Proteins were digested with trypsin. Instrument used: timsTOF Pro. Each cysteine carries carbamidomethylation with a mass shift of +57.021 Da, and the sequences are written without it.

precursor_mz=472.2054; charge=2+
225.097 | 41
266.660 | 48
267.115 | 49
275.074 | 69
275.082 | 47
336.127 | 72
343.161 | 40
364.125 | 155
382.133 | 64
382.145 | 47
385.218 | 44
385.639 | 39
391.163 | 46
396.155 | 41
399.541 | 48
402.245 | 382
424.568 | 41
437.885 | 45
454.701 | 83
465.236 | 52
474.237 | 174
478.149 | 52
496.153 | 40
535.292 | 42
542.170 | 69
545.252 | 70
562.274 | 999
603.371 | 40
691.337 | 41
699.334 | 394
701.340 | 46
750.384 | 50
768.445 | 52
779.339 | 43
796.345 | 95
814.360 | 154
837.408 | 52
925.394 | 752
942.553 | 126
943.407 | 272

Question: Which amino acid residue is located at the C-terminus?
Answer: Arginine (R)

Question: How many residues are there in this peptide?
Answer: Peptide length = 8 residues.

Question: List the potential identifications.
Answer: EDHCGGIR
Conf.: 0.99
Next best: nothing close

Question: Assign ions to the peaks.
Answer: {"y4": 402.245, "y5 +C": 562.274, "y6 +H": 699.334, "y7 +D": 814.360, "b3 +EDH": 382.133, "b4 +C": 542.170, "y4-NH3": 385.218, "y5-NH3": 545.252, "y7-H2O": 796.345, "b3-H2O": 364.125, "p": 943.407, "int CGG": 275.082}

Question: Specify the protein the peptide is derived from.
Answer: NADH-quinone oxidoreductase subunit F (nuoF, A0A0H3C9B9), residues 271 to 278.

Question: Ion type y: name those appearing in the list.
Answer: y4, y5, y6 and y7.

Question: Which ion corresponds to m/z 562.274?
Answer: The signal at m/z 562.274 corresponds to y5, namely the last 5 residues (CGGIR), charge 1+.